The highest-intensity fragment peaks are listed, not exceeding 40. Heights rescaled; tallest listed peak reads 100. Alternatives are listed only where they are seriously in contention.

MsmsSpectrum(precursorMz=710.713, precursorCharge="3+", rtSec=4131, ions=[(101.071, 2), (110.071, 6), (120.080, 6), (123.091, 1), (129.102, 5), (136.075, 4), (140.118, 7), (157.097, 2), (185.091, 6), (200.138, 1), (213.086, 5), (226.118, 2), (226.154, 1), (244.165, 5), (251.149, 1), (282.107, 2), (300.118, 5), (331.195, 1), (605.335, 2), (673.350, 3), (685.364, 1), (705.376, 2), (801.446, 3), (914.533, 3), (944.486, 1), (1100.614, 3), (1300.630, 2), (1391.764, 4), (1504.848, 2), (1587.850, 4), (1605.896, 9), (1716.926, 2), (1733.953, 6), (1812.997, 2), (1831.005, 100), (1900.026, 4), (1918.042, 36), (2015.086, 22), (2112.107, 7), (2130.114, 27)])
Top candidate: DPSPQTIYKWIKDNISPK
Assignment confidence: firm
PTMs: none
Intensity explained: 86%
Backbone bonds with an ion: 13 of 17
Taxon: Bos taurus
Neutral mass: 2129.117 Da
Fragment annotation: imm Q = 101.071, y1-H2O = 129.102, imm Y = 136.075, y3-H2O²⁺ = 157.097, a2 = 185.091, b2 = 213.086, int(PQ) = 226.118, y2-H2O = 226.154, y2 = 244.165, b3-H2O = 282.107, b3 = 300.118, y3 = 331.195, y6 = 673.350, y7 = 801.446, y8 = 914.533, y9 = 1100.614, y11 = 1391.764, y12 = 1504.848, y13 = 1605.896, y14-NH3 = 1716.926, y14 = 1733.953, y15-H2O = 1812.997, y15 = 1831.005, y16-H2O = 1900.026, y16 = 1918.042, y17 = 2015.086, parent = 2130.114

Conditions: Organism: Bos taurus. No protease digestion was performed before the peptides were measured.